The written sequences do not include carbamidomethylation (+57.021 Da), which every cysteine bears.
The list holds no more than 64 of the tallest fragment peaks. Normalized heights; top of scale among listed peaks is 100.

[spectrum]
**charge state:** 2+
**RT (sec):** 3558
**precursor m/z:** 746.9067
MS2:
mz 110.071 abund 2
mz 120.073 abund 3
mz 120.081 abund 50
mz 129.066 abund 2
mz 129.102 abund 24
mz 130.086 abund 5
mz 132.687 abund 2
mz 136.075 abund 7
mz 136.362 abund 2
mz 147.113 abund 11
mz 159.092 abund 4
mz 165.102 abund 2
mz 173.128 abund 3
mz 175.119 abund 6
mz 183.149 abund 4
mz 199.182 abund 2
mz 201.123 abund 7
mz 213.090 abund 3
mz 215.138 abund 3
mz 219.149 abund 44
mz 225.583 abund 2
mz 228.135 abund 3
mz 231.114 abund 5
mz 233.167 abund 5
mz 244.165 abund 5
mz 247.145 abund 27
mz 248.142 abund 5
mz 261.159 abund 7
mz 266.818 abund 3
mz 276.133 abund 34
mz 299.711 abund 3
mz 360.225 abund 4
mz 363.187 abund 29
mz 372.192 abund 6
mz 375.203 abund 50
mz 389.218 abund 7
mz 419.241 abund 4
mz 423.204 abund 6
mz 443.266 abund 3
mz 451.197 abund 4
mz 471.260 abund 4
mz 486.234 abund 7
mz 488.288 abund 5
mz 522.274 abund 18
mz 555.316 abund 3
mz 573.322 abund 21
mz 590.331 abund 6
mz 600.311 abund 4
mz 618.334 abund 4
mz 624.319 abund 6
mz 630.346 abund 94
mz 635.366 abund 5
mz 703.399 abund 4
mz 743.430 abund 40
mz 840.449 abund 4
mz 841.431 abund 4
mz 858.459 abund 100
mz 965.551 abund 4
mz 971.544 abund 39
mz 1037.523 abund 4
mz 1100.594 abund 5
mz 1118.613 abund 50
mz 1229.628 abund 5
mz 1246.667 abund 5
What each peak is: immonium F 120.081, y1-H2O 129.102, y1-NH3 130.086, y1 147.113, int LS-CO 173.128, int LS 201.123, a2 219.149, int FL-CO 233.167, b2 247.145, int FL 261.159, int FQ 276.133, y3 363.187, b3 375.203, int QFL 389.218, int FQF 423.204, b4 522.274, y5-H2O 555.316, y5 573.322, b5-NH3 618.334, y6 630.346, y7 743.430, y8-H2O 840.449, y8-NH3 841.431, y8 858.459, y9 971.544, y10-H2O 1100.594, y10 1118.613, y11 1246.667
Best match: VFQFLN[Deamidated]LGPLSEK
ID confidence: almost certain, 99%
Precursor error: +1.0 ppm | Matched intensity: 83% | Protein match: Carbohydrate sulfotransferase 15 (CHST15, Q7LFX5) | Organism: Homo sapiens | Measured neutral mass: 1491.799 Da

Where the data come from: The sample was prepared from Homo sapiens. Digestion was done with trypsin. These are HCD spectra.